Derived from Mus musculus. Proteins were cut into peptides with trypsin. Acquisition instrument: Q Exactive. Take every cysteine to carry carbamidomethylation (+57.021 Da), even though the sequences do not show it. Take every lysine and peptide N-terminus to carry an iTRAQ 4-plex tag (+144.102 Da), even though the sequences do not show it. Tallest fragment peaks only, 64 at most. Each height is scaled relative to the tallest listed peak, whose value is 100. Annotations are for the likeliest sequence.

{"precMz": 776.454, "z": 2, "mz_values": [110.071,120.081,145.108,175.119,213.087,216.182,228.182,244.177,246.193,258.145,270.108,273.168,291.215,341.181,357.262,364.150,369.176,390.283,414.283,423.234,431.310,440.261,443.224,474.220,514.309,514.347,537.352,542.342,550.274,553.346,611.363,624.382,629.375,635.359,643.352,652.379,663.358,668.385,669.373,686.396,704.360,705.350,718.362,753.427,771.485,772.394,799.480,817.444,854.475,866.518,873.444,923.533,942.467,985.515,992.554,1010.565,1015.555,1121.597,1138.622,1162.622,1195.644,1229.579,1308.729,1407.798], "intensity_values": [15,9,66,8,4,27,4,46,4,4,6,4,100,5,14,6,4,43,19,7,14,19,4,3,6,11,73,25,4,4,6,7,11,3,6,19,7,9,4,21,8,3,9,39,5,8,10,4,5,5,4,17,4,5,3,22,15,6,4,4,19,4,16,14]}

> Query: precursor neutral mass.
By the relation M = (m/z − 1.00728) × 2, M is 1550.893 Da.

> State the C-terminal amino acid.
Lysine (K)

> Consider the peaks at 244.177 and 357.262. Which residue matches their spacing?
A gap of 113.085 fits leucine or isoleucine (L/I), residue mass 113.084.

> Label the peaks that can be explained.
y1+: 291.215
y2+: 390.283
y3+: 537.352
y4+: 652.379
y5+: 753.427
y6+: 866.518
y7+: 923.533
y8+: 1010.565
y9+: 1138.622
y10+: 1195.644
y11+: 1308.729
b1+: 244.177
b2+: 357.262
b3+: 414.283
b4+: 542.342
b5+: 629.375
b6+: 686.396
b7+: 799.480
b9+: 1015.555
b10+: 1162.622
y4-NH3+: 635.359
y8-H2O+: 992.554
y9-NH3+: 1121.597
b5-H2O+: 611.363
b6-H2O+: 668.385
b6-NH3+: 669.373
a1+: 216.182
a4+: 514.347
a7+: 771.485
int SGI: 258.145
int TDF: 364.150
imm. F: 120.081
whole tag: 145.108

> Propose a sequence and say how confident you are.
1) VLGQSGITDFVK - very strong, 99%

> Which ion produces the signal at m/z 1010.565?
That peak, m/z 1010.565, is y8+: the last 8 residues (SGITDFVK), charge 1+.

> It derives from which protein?
L-lactate dehydrogenase C chain (Ldhc, P00342), residues 294 to 305.

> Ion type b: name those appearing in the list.
b1, b2, b3, b4, b5, b6, b7, b9 and b10.